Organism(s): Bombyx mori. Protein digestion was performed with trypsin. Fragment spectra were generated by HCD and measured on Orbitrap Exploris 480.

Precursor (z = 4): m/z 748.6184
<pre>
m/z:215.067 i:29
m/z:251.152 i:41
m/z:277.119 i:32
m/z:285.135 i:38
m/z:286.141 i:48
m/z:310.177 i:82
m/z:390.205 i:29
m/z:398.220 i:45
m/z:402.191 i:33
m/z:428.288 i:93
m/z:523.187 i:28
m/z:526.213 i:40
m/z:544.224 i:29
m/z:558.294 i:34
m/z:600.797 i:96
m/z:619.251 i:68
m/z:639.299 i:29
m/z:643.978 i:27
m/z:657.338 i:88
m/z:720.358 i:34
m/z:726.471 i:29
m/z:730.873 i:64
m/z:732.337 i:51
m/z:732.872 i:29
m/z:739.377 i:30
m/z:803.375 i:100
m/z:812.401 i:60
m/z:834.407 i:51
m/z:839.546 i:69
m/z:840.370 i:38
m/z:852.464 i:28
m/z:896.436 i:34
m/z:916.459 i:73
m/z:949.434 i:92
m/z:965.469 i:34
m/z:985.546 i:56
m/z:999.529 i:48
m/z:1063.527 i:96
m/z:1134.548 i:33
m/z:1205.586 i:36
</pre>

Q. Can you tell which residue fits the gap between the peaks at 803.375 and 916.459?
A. That is a gap of 113.084, so it matches leucine or isoleucine (L/I) (residue mass 113.084).

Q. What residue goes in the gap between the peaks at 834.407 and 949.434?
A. The gap equals 115.027 and corresponds to aspartate (D), which has a residue mass of 115.027.

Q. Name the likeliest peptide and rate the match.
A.
1. M[+15.9949]RDEAIALFHLFYYAK[+57.0215]DFETFYK, 90%

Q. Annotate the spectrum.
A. y2 (310.177); y4 (558.294); y6 (834.407); y7 (949.434); y8 (1134.548); y9 (1205.586); y13^2 (896.436); b5 (619.251); b6 (732.337); b7 (803.375); b7^2 (402.191); b8 (916.459); b9 (1063.527); b10^2 (600.797); b11^2 (657.338); b12^2 (730.873); b13^2 (812.401); b7-CH4SO (739.377); b8-CH4SO (852.464); b9-CH4SO (999.529); int(HL) (251.152); int(FE) (277.119); int(FH) (285.135); int(LFH) (398.220)

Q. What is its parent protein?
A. Arylphorin (733005, Q1HPP4), residues 104 to 126.

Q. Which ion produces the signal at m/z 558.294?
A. The ion y4 accounts for m/z 558.294: the last 4 residues (TFYK), charge 1+.